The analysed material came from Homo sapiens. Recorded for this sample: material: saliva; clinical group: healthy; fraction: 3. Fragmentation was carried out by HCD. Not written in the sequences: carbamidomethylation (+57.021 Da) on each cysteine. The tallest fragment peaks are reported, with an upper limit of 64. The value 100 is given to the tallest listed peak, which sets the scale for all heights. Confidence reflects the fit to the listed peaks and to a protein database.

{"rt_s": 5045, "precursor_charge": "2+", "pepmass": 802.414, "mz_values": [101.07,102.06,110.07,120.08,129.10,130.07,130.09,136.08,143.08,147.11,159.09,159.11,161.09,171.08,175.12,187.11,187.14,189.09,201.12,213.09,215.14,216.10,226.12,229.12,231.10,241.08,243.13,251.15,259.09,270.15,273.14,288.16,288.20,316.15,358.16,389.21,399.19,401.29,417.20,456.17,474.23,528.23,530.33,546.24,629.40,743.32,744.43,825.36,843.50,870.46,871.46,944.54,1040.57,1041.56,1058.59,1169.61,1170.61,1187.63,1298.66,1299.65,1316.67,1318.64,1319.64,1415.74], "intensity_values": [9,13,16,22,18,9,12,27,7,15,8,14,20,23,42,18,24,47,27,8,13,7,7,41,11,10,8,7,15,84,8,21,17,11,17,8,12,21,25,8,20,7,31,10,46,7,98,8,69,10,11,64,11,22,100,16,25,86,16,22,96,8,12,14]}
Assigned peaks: y1+ +R 175.12; y2+ +L 288.20; y3+ +I 401.29; y4+ +E 530.33; y5+ +V 629.40; y6+ +D 744.43; y7+ +V 843.50; y8+ +T 944.54; y9+ +N 1058.59; y10+ +E 1187.63; y11+ +E 1316.67; y12+ +V 1415.74; b2+ +TS 189.09; b3+ +V 288.16; b4+ +E 417.20; b5+ +E 546.24; y9-H2O+ 1040.57; y9-NH3+ 1041.56; y10-H2O+ 1169.61; y10-NH3+ 1170.61; y11-H2O+ 1298.66; y11-NH3+ 1299.65; b2-H2O+ 171.08; b3-H2O+ 270.15; b4-H2O+ 399.19; b5-H2O+ 528.23; b7-H2O+ 743.32; a2+ 161.09; a4+ 389.21; internal-SV-CO 159.11; internal-SV 187.11; internal-TV 201.12; internal-EI-CO 215.14; internal-NT 216.10; internal-VE 229.12; internal-EE-CO 231.10; internal-EE-H2O 241.08; internal-EI 243.13; internal-EE 259.09; internal-SVE 316.15; internal-VEE 358.16; imm. E 102.06
Sequence: TSVEENTVDVEILR (confidence 99%)
Mods: none | Chemical formula: C67H114N18O27 | Matched intensity: 82% | Bonds covered: 12 of 13 | Organism: Homo sapiens